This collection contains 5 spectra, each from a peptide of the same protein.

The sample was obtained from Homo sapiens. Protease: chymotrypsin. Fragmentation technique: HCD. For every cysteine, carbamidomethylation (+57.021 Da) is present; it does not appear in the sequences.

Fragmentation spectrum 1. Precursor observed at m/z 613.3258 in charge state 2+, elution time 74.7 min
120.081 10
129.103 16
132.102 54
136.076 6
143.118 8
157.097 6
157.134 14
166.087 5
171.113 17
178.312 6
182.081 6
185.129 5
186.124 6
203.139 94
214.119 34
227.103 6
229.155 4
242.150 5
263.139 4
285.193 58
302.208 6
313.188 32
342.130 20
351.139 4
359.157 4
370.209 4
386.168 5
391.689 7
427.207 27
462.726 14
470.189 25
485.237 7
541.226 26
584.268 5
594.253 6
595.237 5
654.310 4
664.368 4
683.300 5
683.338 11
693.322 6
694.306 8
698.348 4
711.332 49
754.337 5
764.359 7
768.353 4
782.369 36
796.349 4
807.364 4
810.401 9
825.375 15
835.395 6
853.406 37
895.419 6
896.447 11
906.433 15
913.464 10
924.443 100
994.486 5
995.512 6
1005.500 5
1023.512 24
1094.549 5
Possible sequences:
* VGGVPEDQAAVAL (99%)
Ions assigned:
120.081 10 n/a
129.103 16 a2
132.102 54 y1
136.076 6 n/a
143.118 8 internal AV-CO
157.097 6 b2
157.134 14 n/a
166.087 5 n/a
171.113 17 internal AV
178.312 6 n/a
182.081 6 n/a
185.129 5 y2-H2O
186.124 6 a3
203.139 94 y2
214.119 34 b3
227.103 6 internal PE
229.155 4 n/a
242.150 5 internal AAV
263.139 4 n/a
285.193 58 a4
302.208 6 y3
313.188 32 b4
342.130 20 internal PED
351.139 4 n/a
359.157 4 n/a
370.209 4 internal QAAV
386.168 5 internal DQAA
391.689 7 n/a
427.207 27 n/a
462.726 14 n/a
470.189 25 internal PEDQ
485.237 7 n/a
541.226 26 internal PEDQA
584.268 5 n/a
594.253 6 n/a
595.237 5 n/a
654.310 4 b7
664.368 4 n/a
683.300 5 n/a
683.338 11 n/a
693.322 6 n/a
694.306 8 n/a
698.348 4 n/a
711.332 49 n/a
754.337 5 n/a
764.359 7 b8-H2O
768.353 4 n/a
782.369 36 b8
796.349 4 n/a
807.364 4 n/a
810.401 9 n/a
825.375 15 n/a
835.395 6 b9-H2O
853.406 37 b9
895.419 6 n/a
896.447 11 a10
906.433 15 b10-H2O
913.464 10 y9
924.443 100 b10
994.486 5 n/a
995.512 6 y10-NH3
1005.500 5 b11-H2O
1023.512 24 b11
1094.549 5 b12

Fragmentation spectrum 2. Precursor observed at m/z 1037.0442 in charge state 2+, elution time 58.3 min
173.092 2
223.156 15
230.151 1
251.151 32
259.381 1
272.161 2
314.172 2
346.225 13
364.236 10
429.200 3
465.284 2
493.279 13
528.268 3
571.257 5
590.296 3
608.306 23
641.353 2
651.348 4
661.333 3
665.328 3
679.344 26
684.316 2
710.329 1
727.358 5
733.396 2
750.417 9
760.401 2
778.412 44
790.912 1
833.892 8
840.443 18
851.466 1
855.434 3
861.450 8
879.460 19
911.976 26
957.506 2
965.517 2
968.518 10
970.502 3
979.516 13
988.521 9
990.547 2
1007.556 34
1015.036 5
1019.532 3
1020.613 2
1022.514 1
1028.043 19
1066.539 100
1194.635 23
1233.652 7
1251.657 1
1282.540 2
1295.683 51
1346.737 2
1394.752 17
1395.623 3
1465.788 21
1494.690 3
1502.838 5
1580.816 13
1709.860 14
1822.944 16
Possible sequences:
* HLLEDAVTKPELRPCPTP (99%)
Ions assigned:
173.092 2 n/a
223.156 15 a2
230.151 1 internal TK
251.151 32 b2
259.381 1 n/a
272.161 2 internal AVT
314.172 2 y3
346.225 13 b3-H2O
364.236 10 b3
429.200 3 internal LEDA
465.284 2 a4
493.279 13 b4
528.268 3 n/a
571.257 5 y5
590.296 3 b5-H2O
608.306 23 b5
641.353 2 n/a
651.348 4 a6
661.333 3 b6-H2O
665.328 3 n/a
679.344 26 b6
684.316 2 n/a
710.329 1 y6-NH3
727.358 5 y6
733.396 2 y13 2+
750.417 9 a7
760.401 2 b7-H2O
778.412 44 b7
790.912 1 y14 2+
833.892 8 n/a
840.443 18 y7
851.466 1 a8
855.434 3 y15 2+
861.450 8 b8-H2O
879.460 19 b8
911.976 26 y16 2+
957.506 2 n/a
965.517 2 n/a
968.518 10 y17 2+
970.502 3 b17-H2O 2+
979.516 13 b17 2+
988.521 9 n/a
990.547 2 n/a
1007.556 34 b9
1015.036 5 n/a
1019.532 3 n/a
1020.613 2 n/a
1022.514 1 n/a
1028.043 19 p-H2O 2+
1066.539 100 y9
1194.635 23 y10
1233.652 7 b11
1251.657 1 n/a
1282.540 2 n/a
1295.683 51 y11
1346.737 2 b12
1394.752 17 y12
1395.623 3 n/a
1465.788 21 y13
1494.690 3 n/a
1502.838 5 b13
1580.816 13 y14
1709.860 14 y15
1822.944 16 y16

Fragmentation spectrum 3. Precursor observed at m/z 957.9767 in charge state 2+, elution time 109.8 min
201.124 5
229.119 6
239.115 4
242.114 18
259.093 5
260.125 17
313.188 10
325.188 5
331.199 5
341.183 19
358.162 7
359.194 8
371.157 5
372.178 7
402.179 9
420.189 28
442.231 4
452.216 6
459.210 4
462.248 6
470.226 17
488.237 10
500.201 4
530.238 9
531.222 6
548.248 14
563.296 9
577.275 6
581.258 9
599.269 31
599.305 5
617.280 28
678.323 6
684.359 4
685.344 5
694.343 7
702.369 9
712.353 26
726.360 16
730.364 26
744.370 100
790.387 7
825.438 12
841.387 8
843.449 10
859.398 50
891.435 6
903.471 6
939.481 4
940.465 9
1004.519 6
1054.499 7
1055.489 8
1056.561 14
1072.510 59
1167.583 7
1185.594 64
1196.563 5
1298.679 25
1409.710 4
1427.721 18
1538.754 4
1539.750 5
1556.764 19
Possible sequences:
* TGTVEEILNVDPVQHTY (99%)
Ions assigned:
201.124 5 internal TV
229.119 6 internal VE
239.115 4 internal HT
242.114 18 b3-H2O
259.093 5 internal EE
260.125 17 b3
313.188 10 n/a
325.188 5 internal PVQ
331.199 5 a4
341.183 19 b4-H2O
358.162 7 internal VEE
359.194 8 b4
371.157 5 n/a
372.178 7 internal EEI
402.179 9 y3-H2O
420.189 28 y3
442.231 4 internal LNVD
452.216 6 n/a
459.210 4 internal TVEE
462.248 6 internal PVQH
470.226 17 b5-H2O
488.237 10 b5
500.201 4 n/a
530.238 9 y4-H2O
531.222 6 y4-NH3
548.248 14 y4
563.296 9 internal PVQHT
577.275 6 n/a
581.258 9 n/a
599.269 31 b6-H2O
599.305 5 n/a
617.280 28 b6
678.323 6 n/a
684.359 4 n/a
685.344 5 n/a
694.343 7 n/a
702.369 9 a7
712.353 26 b7-H2O
726.360 16 y6-H2O
730.364 26 b7
744.370 100 y6
790.387 7 n/a
825.438 12 b8-H2O
841.387 8 y7-H2O
843.449 10 b8
859.398 50 y7
891.435 6 n/a
903.471 6 n/a
939.481 4 b9-H2O
940.465 9 b9-NH3
1004.519 6 n/a
1054.499 7 y9-H2O
1055.489 8 y9-NH3
1056.561 14 b10
1072.510 59 y9
1167.583 7 y10-H2O
1185.594 64 y10
1196.563 5 n/a
1298.679 25 y11
1409.710 4 y12-H2O
1427.721 18 y12
1538.754 4 y13-H2O
1539.750 5 y13-NH3
1556.764 19 y13

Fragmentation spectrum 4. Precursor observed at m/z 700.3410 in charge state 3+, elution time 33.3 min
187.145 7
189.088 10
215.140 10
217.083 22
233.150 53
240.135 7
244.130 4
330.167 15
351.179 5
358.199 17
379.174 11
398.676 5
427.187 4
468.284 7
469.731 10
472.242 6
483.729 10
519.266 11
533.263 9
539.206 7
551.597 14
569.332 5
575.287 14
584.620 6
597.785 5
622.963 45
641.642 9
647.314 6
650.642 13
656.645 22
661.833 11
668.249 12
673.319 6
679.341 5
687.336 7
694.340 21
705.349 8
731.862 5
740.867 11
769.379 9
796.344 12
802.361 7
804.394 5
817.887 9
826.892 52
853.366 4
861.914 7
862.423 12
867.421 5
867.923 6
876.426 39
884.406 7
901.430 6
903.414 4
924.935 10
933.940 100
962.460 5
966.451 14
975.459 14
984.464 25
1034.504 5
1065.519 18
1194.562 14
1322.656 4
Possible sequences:
* SGPHCEKGLVEKSAGDVDTL (99%)
Ions assigned:
187.145 7 n/a
189.088 10 internal DT-CO
215.140 10 y2-H2O
217.083 22 internal DT
233.150 53 y2
240.135 7 n/a
244.130 4 n/a
330.167 15 y3-H2O
351.179 5 a4
358.199 17 n/a
379.174 11 b4
398.676 5 b7 2+
427.187 4 b8 2+
468.284 7 n/a
469.731 10 n/a
472.242 6 n/a
483.729 10 b9 2+
519.266 11 n/a
533.263 9 b10 2+
539.206 7 b5
551.597 14 n/a
569.332 5 n/a
575.287 14 n/a
584.620 6 n/a
597.785 5 b11 2+
622.963 45 n/a
641.642 9 n/a
647.314 6 n/a
650.642 13 n/a
656.645 22 n/a
661.833 11 b12 2+
668.249 12 b6
673.319 6 n/a
679.341 5 n/a
687.336 7 n/a
694.340 21 p-H2O 3+
705.349 8 b13 2+
731.862 5 b14-H2O 2+
740.867 11 b14 2+
769.379 9 b15 2+
796.344 12 b7
802.361 7 n/a
804.394 5 n/a
817.887 9 b16-H2O 2+
826.892 52 b16 2+
853.366 4 b8
861.914 7 n/a
862.423 12 n/a
867.421 5 b17-H2O 2+
867.923 6 b17-H2O 2+ 13C
876.426 39 b17 2+
884.406 7 n/a
901.430 6 n/a
903.414 4 n/a
924.935 10 b18-H2O 2+
933.940 100 b18 2+
962.460 5 n/a
966.451 14 b9
975.459 14 b19-H2O 2+
984.464 25 b19 2+
1034.504 5 y10
1065.519 18 b10
1194.562 14 b11
1322.656 4 b12

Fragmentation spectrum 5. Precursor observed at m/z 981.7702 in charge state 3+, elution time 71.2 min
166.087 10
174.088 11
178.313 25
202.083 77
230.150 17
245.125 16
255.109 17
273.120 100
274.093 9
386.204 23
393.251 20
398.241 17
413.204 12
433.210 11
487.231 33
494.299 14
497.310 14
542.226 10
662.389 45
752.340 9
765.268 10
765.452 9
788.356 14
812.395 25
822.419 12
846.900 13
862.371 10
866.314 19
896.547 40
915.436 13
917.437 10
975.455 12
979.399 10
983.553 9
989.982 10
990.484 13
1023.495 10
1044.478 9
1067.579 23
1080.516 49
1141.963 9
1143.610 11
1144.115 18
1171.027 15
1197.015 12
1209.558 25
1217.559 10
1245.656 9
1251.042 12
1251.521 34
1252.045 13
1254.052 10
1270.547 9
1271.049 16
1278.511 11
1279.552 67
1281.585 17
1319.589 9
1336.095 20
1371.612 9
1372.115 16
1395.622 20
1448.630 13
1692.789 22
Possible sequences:
* NSALGCCSDGKTPSLDAEGSNCPATKVF (99%)
Ions assigned:
166.087 10 y1
174.088 11 a2
178.313 25 n/a
202.083 77 b2
230.150 17 internal KT
245.125 16 a3
255.109 17 b3-H2O
273.120 100 b3
274.093 9 n/a
386.204 23 b4
393.251 20 y3
398.241 17 internal PATK
413.204 12 internal PSLD
433.210 11 n/a
487.231 33 n/a
494.299 14 y4
497.310 14 internal PATKV
542.226 10 n/a
662.389 45 y6
752.340 9 n/a
765.268 10 n/a
765.452 9 n/a
788.356 14 n/a
812.395 25 n/a
822.419 12 y7
846.900 13 y16 2+
862.371 10 n/a
866.314 19 n/a
896.547 40 n/a
915.436 13 n/a
917.437 10 n/a
975.455 12 n/a
979.399 10 n/a
983.553 9 n/a
989.982 10 y19 2+
990.484 13 y19 2+ 13C
1023.495 10 y9
1044.478 9 n/a
1067.579 23 n/a
1080.516 49 y10
1141.963 9 n/a
1143.610 11 n/a
1144.115 18 n/a
1171.027 15 y22 2+
1197.015 12 n/a
1209.558 25 y11
1217.559 10 n/a
1245.656 9 n/a
1251.042 12 y23 2+
1251.521 34 b12
1252.045 13 n/a
1254.052 10 n/a
1270.547 9 y24-H2O 2+
1271.049 16 y24-NH3 2+
1278.511 11 n/a
1279.552 67 y24 2+
1281.585 17 n/a
1319.589 9 n/a
1336.095 20 y25 2+
1371.612 9 y26 2+
1372.115 16 y26 2+ 13C
1395.622 20 y13
1448.630 13 n/a
1692.789 22 y16

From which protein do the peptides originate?
Agrin (AGRN, O00468).